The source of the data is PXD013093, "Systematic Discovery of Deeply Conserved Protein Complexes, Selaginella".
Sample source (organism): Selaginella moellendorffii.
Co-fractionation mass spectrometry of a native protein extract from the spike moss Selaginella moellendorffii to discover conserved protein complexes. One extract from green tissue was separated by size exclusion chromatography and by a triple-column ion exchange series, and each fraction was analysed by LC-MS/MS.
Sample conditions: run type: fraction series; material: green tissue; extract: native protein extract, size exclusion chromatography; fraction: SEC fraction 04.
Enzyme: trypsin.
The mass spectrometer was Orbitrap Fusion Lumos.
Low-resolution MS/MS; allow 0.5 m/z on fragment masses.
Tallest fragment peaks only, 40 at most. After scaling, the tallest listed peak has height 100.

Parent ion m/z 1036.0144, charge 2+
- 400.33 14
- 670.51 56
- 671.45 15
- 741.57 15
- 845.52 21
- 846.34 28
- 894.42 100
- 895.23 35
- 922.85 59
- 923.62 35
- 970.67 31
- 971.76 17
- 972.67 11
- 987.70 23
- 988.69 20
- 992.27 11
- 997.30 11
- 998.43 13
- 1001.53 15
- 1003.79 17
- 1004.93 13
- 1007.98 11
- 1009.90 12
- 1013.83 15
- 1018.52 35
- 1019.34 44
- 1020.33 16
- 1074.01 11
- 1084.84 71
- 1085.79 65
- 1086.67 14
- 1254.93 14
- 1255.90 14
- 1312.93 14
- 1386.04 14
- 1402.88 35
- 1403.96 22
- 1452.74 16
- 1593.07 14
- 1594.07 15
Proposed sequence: INGPPPPSGGLPGTENADQPR - 90%
PTMs: none
Error: +0.6 ppm
Explained intensity: 34%
Protein: Oxygen-evolving enhancer protein 3 (SELMODRAFT_106248, D8S1M9)
Location: 25-45
Species: Selaginella moellendorffii
What each peak is:
y(3)	400.33
y(17)++	845.52
y(18)++	894.42
y(19)++	922.85
y(9) or b(11)	987.70
y(10) or b(12)	1084.84
y(12)	1254.93
y(12) isotope	1255.90
y(16)	1593.07
y(16) isotope	1594.07